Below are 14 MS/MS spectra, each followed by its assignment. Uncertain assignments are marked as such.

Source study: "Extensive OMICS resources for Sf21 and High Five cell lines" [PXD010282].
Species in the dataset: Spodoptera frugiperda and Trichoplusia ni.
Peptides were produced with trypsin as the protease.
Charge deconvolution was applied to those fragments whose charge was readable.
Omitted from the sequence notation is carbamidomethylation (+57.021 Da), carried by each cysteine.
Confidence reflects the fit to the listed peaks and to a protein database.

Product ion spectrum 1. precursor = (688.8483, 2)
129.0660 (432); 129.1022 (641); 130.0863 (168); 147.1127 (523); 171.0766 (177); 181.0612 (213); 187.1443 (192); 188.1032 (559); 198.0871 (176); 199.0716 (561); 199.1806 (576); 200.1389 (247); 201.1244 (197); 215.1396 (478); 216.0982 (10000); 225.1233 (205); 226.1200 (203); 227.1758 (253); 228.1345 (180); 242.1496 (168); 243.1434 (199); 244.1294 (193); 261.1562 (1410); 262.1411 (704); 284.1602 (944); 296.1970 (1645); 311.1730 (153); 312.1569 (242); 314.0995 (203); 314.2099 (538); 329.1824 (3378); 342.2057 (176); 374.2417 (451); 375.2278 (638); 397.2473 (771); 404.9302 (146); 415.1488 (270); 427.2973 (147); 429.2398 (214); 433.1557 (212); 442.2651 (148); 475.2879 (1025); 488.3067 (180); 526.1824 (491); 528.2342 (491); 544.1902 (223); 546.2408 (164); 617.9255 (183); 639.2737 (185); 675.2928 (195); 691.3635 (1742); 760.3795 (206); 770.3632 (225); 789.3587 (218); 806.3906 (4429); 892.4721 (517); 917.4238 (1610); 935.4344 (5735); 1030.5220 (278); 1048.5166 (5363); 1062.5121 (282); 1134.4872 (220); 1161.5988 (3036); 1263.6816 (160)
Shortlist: {"TNILEN[Deamidated]SETINK": "firm"}
Neutral mass: 1375.682 Da; Residues whose order the peaks leave open: T1-N2, S7-E8
Peak assignments: y1-H2O (129.1022), y1-NH3 (130.0863), y1 (147.1127), TI-CO internal (187.1443), a2 (188.1032), b2-H2O (198.0871), b2-NH3 (199.0716), IL-CO internal (199.1806), NI-CO internal (200.1389), TI internal (215.1396), b2 (216.0982), IL internal (227.1758), NI internal (228.1345), y2-H2O (243.1434), y2-NH3 (244.1294), y2 (261.1562), b3-H2O (311.1730), b3-NH3 (312.1569), b3 (329.1824), y3 (374.2417), N[Deamidated]SET internal (433.1557), b4 (442.2651), y4 (475.2879), y6 (691.3635), y7-NH3 (789.3587), y7 (806.3906), y8-H2O (917.4238), y8 (935.4344), y9 (1048.5166), y10 (1161.5988)

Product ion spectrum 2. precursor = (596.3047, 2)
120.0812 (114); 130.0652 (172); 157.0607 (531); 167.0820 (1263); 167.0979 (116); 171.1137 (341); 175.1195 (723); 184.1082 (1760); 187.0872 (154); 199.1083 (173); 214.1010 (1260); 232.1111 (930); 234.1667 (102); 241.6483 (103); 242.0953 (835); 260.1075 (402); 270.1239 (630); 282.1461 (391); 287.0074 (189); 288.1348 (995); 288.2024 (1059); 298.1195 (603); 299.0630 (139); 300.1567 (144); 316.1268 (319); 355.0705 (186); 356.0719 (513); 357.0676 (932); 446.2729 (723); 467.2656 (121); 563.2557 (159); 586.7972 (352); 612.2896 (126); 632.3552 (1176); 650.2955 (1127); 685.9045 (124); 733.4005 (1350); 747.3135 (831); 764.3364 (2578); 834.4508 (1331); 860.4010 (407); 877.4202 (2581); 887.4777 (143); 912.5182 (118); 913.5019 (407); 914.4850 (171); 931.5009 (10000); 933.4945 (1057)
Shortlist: {"QMPTTWAVTR as its M+1 isotope": "firm"}
Protein match: Mitochondrial 2-oxodicarboxylate carrier (LOC113503840, A0A7E5WLY0); Taxon: Trichoplusia ni; Neutral mass: 1190.595 Da (M+1 peak); Residues whose order the peaks leave open: Q1-M2, A7-T9
Peak assignments: AV internal (171.1137), y1 (175.1195), PT internal (199.1083), a2 (232.1111), b2-H2O (242.0953), b2 (260.1075), TW-H2O internal (270.1239), PTT-H2O internal (282.1461), TW internal (288.1348), PTT internal (300.1567), y4 (446.2729), prec-H2O^2+ (586.7972), y5 (632.3552), y6 (733.4005), y7 (834.4508), y8-NH3 (914.4850), y8 (931.5009)

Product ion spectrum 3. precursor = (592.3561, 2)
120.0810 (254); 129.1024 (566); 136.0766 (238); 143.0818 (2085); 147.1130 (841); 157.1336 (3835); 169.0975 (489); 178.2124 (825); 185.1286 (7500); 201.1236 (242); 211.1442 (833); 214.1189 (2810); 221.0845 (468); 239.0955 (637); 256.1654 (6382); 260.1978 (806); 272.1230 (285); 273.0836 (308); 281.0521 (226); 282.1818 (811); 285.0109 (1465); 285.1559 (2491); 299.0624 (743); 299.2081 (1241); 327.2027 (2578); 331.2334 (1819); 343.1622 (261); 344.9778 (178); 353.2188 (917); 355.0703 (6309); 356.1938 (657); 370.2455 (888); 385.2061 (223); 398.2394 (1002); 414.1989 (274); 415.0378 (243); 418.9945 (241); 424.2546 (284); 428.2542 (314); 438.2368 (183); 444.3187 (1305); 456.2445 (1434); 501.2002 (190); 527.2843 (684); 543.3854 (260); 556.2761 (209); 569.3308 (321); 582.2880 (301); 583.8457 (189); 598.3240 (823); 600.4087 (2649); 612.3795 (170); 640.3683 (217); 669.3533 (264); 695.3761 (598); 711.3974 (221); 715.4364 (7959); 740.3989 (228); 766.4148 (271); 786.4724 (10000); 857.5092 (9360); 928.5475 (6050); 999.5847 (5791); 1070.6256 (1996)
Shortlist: {"LAAAAAN[Deamidated]GVIALK": "firm"}
Neutral mass: 1182.698 Da; Residues whose order the peaks leave open: none
Peak assignments: y1-H2O (129.1024), AA internal (143.0818), y1 (147.1130), a2 (157.1336), b2 (185.1286), AAA internal (214.1189), b3 (256.1654), y2 (260.1978), N[Deamidated]GV internal (272.1230), AAAA internal (285.1559), a4 (299.2081), b4 (327.2027), y3 (331.2334), AN[Deamidated]GV internal (343.1622), a5 (370.2455), N[Deamidated]GVI internal (385.2061), b5 (398.2394), y4 (444.3187), y5 (543.3854), prec-NH3^2+ (583.8457), y6 (600.4087), y7 (715.4364), b9 (740.3989), y8 (786.4724), y9 (857.5092), y10 (928.5475), y11 (999.5847), y12 (1070.6256)

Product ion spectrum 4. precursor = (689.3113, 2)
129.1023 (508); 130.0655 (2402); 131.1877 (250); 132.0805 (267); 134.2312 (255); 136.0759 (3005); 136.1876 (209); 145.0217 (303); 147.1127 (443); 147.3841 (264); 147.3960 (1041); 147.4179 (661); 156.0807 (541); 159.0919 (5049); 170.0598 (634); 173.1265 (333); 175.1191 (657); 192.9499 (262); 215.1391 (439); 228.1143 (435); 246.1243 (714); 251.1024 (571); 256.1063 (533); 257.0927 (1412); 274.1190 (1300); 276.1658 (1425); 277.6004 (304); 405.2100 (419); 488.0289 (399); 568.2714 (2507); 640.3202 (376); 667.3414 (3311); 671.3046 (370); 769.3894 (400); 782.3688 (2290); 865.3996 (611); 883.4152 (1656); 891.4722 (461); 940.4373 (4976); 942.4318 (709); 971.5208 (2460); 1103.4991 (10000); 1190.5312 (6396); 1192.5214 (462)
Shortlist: {"WSYGTDVYETR as its M+1 isotope": "firm"}
Neutral mass: 1376.608 Da (M+1 peak); Residues whose order the peaks leave open: none
Peak assignments: imm. Y (136.0759), imm. W (159.0919), y1 (175.1191), a2 (246.1243), SY internal (251.1024), b2-H2O (256.1063), b2 (274.1190), y2 (276.1658), y3 (405.2100), y4 (568.2714), y5 (667.3414), y6 (782.3688), y7-H2O (865.3996), y7 (883.4152), y8 (940.4373), y9 (1103.4991), y10 (1190.5312)

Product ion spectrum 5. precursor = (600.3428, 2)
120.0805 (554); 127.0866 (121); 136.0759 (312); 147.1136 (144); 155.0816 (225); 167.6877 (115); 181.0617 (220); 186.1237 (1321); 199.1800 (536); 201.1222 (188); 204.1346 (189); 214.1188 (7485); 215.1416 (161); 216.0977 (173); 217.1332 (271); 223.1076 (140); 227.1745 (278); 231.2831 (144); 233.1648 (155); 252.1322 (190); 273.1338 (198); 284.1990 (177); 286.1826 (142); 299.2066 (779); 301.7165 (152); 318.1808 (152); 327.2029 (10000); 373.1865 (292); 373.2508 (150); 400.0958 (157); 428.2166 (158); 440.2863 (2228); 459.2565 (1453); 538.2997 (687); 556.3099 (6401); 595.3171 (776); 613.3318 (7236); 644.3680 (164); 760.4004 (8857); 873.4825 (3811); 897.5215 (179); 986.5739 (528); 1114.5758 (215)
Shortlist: {"[Carbamyl]-GILLFGPPGTGK": "good"}
Neutral mass: 1198.671 Da; Residues whose order the peaks leave open: G1-I2, P8-T10
Peak assignments: imm. F (120.0805), GP-CO internal (127.0866), y1 (147.1136), GP internal (155.0816), a2 (186.1237), IL-CO internal (199.1800), y2 (204.1346), b2 (214.1188), GTG internal (216.0977), IL internal (227.1745), GPP internal (252.1322), a3 (299.2066), LFG internal (318.1808), b3 (327.2029), b4 (440.2863), y5 (459.2565), y6-H2O (538.2997), y6 (556.3099), y7-H2O (595.3171), y7 (613.3318), y8 (760.4004), y9 (873.4825), y10 (986.5739)

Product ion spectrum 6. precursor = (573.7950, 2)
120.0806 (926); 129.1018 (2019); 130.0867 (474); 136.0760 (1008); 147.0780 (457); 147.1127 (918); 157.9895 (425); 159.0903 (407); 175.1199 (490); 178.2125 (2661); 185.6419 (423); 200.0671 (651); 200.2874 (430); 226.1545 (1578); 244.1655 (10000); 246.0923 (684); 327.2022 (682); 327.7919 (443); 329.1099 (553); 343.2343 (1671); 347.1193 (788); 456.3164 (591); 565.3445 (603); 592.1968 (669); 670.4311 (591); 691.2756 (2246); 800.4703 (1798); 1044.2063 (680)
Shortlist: {"[Carbamyl]-SSEMNVLVPK": "good"}
Neutral mass: 1145.575 Da; Residues whose order the peaks leave open: S1-E3, M4-N5
Peak assignments: y1-H2O (129.1018), y1-NH3 (130.0867), y1 (147.1127), b2-H2O (200.0671), y2-H2O (226.1545), y2 (244.1655), MN internal (246.0923), NVL internal (327.2022), b3-H2O (329.1099), y3 (343.2343), b3 (347.1193), y4 (456.3164), b5 (592.1968), b6 (691.2756), y7 (800.4703)

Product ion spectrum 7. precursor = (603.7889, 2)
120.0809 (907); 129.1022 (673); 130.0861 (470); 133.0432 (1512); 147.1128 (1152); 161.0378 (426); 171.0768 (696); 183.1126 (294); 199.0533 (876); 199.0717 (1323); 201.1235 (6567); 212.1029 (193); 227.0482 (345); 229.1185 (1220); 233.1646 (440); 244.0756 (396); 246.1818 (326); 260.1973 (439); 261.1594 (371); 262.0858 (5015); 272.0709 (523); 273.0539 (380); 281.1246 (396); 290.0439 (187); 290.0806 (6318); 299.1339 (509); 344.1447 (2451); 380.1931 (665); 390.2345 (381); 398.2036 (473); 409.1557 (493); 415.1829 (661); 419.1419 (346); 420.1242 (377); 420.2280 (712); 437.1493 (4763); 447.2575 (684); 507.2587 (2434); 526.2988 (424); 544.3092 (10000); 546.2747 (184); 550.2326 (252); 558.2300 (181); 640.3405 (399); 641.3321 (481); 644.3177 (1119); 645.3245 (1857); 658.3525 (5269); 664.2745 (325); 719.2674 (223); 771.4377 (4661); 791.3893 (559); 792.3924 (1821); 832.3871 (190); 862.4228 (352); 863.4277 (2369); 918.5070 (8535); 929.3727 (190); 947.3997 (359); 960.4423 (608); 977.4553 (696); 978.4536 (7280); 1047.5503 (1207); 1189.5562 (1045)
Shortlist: {"DIDAFHSCLK as its M+1 isotope": "firm"}
Protein match: Isoleucine--tRNA ligase, cytoplasmic (LOC113503469, A0A7E5WKN8); Taxon: Trichoplusia ni; Neutral mass: 1205.563 Da (M+1 peak); Residues whose order the peaks leave open: D1-I2
Peak assignments: imm. F (120.0809), y1-H2O (129.1022), y1-NH3 (130.0861), imm. C(cam) (133.0432), y1 (147.1128), a2 (201.1235), b2 (229.1185), y2 (260.1973), b3 (344.1447), b4 (415.1829), y3 (420.2280), y4 (507.2587), y5 (644.3177), y5 13C (645.3245), y6 (791.3893), y6 13C (792.3924), y7 (862.4228), y7 13C (863.4277), y8 (977.4553), y8 13C (978.4536)

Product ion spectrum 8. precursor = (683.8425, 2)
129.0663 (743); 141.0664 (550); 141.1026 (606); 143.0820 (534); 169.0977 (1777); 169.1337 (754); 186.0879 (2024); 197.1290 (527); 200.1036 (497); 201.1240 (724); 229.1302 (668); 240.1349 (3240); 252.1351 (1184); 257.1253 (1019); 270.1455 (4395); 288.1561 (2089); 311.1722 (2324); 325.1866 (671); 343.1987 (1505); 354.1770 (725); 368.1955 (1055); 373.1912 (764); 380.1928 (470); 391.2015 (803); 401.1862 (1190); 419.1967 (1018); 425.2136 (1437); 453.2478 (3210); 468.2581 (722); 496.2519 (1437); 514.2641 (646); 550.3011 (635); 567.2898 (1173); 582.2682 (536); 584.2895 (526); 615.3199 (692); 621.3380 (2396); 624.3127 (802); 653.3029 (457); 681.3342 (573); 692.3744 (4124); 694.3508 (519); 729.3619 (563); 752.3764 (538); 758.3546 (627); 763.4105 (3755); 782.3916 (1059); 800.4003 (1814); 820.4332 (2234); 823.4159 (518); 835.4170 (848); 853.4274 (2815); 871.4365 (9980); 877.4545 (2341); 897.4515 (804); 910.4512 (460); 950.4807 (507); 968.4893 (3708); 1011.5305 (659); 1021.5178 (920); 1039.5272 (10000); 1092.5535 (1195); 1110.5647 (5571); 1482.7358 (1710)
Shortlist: unknown
Neutral mass: 1365.670 Da

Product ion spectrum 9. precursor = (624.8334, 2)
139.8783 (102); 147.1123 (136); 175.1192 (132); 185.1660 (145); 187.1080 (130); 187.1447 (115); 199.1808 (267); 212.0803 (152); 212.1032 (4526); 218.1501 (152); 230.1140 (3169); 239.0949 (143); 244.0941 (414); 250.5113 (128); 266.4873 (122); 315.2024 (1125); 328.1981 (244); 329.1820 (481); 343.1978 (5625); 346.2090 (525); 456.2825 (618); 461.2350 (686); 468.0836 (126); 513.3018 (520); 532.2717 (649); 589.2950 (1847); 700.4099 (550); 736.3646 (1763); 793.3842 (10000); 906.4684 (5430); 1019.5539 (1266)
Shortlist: {"[Carbamyl]-SVILGFGADQAK": "good"}
Protein match: Glyoxalase domain-containing protein 4 (LOC113491685, A0A7E5V8F7); Taxon: Trichoplusia ni; Neutral mass: 1247.652 Da; Residues whose order the peaks leave open: S1-V2
Peak assignments: y1 (147.1123), b2-H2O (212.1032), y2 (218.1501), b2 (230.1140), DQ internal (244.0941), a3 (315.2024), y3-H2O (328.1981), y3-NH3 (329.1820), b3 (343.1978), y3 (346.2090), b4 (456.2825), y4 (461.2350), b5 (513.3018), y5 (532.2717), y6 (589.2950), y7 (736.3646), y8 (793.3842), y9 (906.4684), y10 (1019.5539)

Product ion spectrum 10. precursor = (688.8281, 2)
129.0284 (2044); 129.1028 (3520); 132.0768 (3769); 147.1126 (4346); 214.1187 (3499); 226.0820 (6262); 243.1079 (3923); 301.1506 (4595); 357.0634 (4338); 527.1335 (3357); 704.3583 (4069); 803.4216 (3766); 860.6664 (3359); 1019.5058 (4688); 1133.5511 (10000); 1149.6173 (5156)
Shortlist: {"NQNESVEEWLK as its M+1 isotope": "firm"}
Protein match: Uncharacterized protein LOC113500038 isoform X1 (LOC113500038, A0A7E5W797); Taxon: Trichoplusia ni; Neutral mass: 1375.642 Da (M+1 peak); Residues whose order the peaks leave open: N1-Q2, E4-S5, E7-L10
Peak assignments: y1-H2O (129.1028), y1 (147.1126), b2-NH3 (226.0820), b2 (243.1079), y5 (704.3583), y6 (803.4216), y8 (1019.5058), y9 (1133.5511)

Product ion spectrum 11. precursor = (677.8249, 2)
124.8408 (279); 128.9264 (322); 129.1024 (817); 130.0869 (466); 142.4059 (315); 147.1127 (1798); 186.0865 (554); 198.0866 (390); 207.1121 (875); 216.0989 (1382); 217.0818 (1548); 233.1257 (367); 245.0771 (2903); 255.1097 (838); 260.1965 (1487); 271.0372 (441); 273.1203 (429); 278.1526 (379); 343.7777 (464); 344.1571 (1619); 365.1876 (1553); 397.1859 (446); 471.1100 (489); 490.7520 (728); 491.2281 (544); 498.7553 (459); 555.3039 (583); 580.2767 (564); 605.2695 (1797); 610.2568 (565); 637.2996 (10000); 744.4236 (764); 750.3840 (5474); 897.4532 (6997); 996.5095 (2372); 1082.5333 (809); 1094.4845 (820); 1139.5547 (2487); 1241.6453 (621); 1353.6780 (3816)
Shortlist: {"[Carbamyl]-ATGGQFIGSQSMK": "good"}
Neutral mass: 1353.635 Da; Residues whose order the peaks leave open: A1-T2, G4-Q5, S9-Q10
Peak assignments: y1-H2O (129.1024), y1-NH3 (130.0869), y1 (147.1127), GQ internal (186.0865), b2-H2O (198.0866), b2 (216.0989), b3-H2O (255.1097), b3 (273.1203), y2 (278.1526), TGGQ internal (344.1571), y3 (365.1876), y5 (580.2767), b6 (605.2695), y6 (637.2996), y7 (750.3840), y8 (897.4532), y10 (1082.5333), y11 (1139.5547)

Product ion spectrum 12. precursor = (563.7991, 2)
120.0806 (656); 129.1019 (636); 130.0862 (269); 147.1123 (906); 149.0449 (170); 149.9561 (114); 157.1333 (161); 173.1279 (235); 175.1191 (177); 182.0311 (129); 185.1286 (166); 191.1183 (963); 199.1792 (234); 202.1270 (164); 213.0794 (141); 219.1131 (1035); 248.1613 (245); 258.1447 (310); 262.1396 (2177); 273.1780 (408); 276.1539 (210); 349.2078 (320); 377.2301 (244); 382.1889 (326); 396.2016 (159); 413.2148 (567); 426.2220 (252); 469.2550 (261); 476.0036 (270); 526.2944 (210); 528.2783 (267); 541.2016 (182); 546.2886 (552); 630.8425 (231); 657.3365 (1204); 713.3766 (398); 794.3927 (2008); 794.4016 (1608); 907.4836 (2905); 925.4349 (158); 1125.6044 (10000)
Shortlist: {"AFLHMLHEK as its M+1 isotope": "firm"}
Protein match: Transcription elongation regulator 1 isoform X1 (LOC113507925, A0A7E5X0I1); Taxon: Trichoplusia ni; Neutral mass: 1125.584 Da (M+1 peak); Residues whose order the peaks leave open: A1-F2
Peak assignments: imm. F (120.0806), y1-H2O (129.1019), y1-NH3 (130.0862), y1 (147.1123), a2 (191.1183), b2 (219.1131), y2-H2O (258.1447), y2 (276.1539), LHM internal (382.1889), y3 (413.2148), b4 (469.2550), y4 (526.2944), y5 (657.3365), b6 (713.3766), y6 (794.4016), y7 (907.4836)

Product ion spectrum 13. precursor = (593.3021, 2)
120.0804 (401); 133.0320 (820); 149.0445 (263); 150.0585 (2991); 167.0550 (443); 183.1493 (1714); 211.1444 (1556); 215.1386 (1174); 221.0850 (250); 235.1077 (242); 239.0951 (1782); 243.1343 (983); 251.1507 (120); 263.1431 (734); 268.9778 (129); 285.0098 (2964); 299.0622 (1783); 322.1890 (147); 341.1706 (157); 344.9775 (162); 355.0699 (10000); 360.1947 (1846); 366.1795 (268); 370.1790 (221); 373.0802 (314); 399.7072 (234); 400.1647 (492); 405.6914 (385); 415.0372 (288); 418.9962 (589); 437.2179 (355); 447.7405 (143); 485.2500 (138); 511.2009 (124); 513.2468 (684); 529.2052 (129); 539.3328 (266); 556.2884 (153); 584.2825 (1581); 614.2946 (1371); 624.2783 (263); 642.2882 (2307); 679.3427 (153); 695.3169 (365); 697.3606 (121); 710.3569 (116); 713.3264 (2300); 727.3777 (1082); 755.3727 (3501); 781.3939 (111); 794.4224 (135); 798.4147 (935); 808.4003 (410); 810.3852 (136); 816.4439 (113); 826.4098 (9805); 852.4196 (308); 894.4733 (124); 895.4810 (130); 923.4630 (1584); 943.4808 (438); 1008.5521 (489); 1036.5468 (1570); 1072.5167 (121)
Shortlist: {"IEFDHLAPLM": "firm"}
Neutral mass: 1184.590 Da; Residues whose order the peaks leave open: F3-H5
Peak assignments: imm. F (120.0804), y1 (150.0585), PL-CO internal (183.1493), PL internal (211.1444), a2 (215.1386), b2 (243.1343), HL internal (251.1507), y2 (263.1431), HLA internal (322.1890), y3 (360.1947), DHL internal (366.1795), FDH internal (400.1647), DHLA internal (437.2179), FDHL internal (513.2468), EFDH internal (529.2052), a5 (614.2946), b5-H2O (624.2783), b5 (642.2882), a6 (727.3777), b6 (755.3727), a7 (798.4147), b7-H2O (808.4003), b7 (826.4098), b8 (923.4630), a9 (1008.5521), b9 (1036.5468), y9 (1072.5167)

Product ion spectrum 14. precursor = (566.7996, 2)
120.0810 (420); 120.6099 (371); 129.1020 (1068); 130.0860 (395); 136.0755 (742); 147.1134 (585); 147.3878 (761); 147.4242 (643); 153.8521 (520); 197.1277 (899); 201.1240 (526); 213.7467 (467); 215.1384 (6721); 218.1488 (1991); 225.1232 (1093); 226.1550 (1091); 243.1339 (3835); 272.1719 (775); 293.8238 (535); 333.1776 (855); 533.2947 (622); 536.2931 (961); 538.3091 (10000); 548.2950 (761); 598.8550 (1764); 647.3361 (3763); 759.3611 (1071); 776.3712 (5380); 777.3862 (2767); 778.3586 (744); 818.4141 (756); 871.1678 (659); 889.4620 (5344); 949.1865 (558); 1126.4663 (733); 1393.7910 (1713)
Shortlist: {"ELIENSLDAK as its M+1 isotope": "firm"}
Neutral mass: 1131.585 Da (M+1 peak); Residues whose order the peaks leave open: E1-L2, S6-L7
Peak assignments: y1-H2O (129.1020), y1-NH3 (130.0860), y1 (147.1134), y2-NH3 (201.1240), a2 (215.1384), y2 (218.1488), b2-H2O (225.1232), b2 (243.1339), y3 (333.1776), y5 (533.2947), y6 (647.3361), y7-NH3 (759.3611), y7 (776.3712), y8 (889.4620)